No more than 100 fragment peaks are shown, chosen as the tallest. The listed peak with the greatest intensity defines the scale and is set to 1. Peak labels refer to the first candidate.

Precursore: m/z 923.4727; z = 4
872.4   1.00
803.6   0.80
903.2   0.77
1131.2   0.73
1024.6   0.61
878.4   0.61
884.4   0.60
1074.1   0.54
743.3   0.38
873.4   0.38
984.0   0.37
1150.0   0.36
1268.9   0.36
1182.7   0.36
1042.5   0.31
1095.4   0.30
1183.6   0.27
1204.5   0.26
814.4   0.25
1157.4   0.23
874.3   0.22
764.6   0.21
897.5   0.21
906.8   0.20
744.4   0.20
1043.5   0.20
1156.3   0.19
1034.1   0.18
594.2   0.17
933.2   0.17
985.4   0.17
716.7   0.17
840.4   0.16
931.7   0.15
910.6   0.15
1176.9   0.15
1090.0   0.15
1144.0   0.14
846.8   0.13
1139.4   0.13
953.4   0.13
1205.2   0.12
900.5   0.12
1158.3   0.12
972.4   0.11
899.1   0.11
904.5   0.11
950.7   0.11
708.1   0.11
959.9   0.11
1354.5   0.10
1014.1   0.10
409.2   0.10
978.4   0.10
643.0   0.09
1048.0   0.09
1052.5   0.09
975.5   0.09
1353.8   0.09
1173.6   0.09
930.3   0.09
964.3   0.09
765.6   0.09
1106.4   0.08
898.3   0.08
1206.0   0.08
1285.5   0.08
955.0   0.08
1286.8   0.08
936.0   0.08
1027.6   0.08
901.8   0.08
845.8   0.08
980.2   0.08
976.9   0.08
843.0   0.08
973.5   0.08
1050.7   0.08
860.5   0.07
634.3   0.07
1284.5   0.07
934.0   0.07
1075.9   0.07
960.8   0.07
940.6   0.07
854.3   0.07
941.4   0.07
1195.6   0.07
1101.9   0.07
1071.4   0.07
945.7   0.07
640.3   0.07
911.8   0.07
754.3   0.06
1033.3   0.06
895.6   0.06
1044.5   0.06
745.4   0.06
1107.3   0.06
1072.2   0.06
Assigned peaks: [(409.2, "y3"), (594.2, "y6"), (708.1, "b12(2+)"), (743.3, "y7"), (744.4, "y7+i"), (764.6, "b13(2+)"), (854.3, "y8-H2O"), (860.5, "b7"), (872.4, "y8"), (873.4, "y8+i"), (903.2, "b23(3+)"), (950.7, "b16-H2O(2+)"), (959.9, "b16(2+) or y17-H2O(2+)"), (975.5, "b8"), (985.4, "y9"), (1042.5, "y10"), (1043.5, "y10+i"), (1074.1, "b18(2+)"), (1139.4, "y20(2+) or y11-NH3"), (1156.3, "y11"), (1204.5, "b20(2+) or b10"), (1284.5, "y12"), (1353.8, "b23(2+)")]
Likeliest peptide: LNKPFLFDTKPLIVQYEVNFQNGIEC[Methylthio]GGAYVK
Posterior probability: 0.99
Runners-up: n/a
Molecular formula: C171H260N40O47S2 | Share of listed intensity explained: 32% | Backbone bonds with an ion: 13 of 31 | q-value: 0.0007 | Protein: Calnexin (CANX, P27824) | Location: 135-166 | Protein's organism: Homo sapiens | Measured neutral mass: 3689.862 Da | Residues the ladder does not order: L1-F7, T9-L12, V14-V18, N19-F20, G27-A29, Y30-K32

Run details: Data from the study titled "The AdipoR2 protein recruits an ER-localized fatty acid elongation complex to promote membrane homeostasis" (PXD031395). The study covers Caenorhabditis elegans and Homo sapiens. Experimental condition: material: whole worms; genotype: HA::PAQR-2 (endogenous tag); extract: anti-HA immunoprecipitate; method: Orbitrap Fusion, CID ion trap. Digestion enzyme: trypsin. Precursors were fragmented using CID. Fragment tolerance: 0.5 m/z.